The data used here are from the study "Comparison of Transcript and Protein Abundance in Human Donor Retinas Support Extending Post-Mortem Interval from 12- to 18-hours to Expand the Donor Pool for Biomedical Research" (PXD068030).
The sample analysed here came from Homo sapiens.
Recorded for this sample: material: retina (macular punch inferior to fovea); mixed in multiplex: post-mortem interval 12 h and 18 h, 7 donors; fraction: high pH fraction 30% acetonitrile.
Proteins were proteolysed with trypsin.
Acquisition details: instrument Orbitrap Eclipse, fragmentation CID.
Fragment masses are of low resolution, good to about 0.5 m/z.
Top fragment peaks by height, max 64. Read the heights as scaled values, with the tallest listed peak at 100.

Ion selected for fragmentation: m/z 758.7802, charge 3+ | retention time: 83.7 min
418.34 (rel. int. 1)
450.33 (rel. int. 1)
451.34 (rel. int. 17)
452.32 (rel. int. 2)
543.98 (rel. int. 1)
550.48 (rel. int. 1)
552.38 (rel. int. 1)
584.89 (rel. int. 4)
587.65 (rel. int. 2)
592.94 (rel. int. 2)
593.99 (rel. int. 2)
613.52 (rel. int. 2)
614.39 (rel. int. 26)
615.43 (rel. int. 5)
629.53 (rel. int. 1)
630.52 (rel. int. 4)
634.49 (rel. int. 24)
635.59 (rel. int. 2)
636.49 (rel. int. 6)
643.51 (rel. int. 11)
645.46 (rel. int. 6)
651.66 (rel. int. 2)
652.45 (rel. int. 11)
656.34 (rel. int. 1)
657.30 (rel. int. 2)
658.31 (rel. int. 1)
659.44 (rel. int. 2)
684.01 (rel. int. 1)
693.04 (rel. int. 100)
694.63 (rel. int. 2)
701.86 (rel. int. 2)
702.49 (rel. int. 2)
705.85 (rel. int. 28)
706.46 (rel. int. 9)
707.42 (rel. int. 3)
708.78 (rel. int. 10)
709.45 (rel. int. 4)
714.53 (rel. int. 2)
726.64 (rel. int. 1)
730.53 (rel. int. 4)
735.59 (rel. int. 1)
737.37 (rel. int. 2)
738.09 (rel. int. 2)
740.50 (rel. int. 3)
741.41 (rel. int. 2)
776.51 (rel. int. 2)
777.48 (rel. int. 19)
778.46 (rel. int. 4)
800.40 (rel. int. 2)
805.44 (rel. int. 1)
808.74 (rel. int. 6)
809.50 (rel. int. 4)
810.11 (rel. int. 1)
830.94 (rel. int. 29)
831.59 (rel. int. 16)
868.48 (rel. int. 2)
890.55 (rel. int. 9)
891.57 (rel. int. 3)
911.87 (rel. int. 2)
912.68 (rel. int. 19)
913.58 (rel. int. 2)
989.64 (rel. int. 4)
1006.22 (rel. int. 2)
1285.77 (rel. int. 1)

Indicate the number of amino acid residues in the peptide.
14 residues long.

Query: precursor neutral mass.
(m/z − 1.00728) × 3 = 2273.319 Da.

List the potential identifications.
[+304.2071]-IVIPNEESVVIYYK[+304.2071]
Probability: 99%
Not ruled out: -

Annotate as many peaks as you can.
451.34 (y1); 452.32 (y1 13C); 584.89 (b8-H2O++); 614.39 (y2); 615.43 (y2 13C); 630.52 (b3); 634.49 (b9-H2O++); 643.51 (b9++); 693.04 (b10++); 740.50 (b11-H2O++); 777.48 (y3); 778.46 (y3 13C); 830.94 (b12++); 890.55 (y4); 891.57 (y4 13C); 912.68 (b13++); 989.64 (y5); 1285.77 (b9)

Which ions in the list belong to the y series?
y1, y2, y3, y4 and y5.

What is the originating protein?
Exosome RNA helicase MTR4 (MTREX, P42285), residues 615 to 628.

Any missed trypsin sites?
The peptide contains none.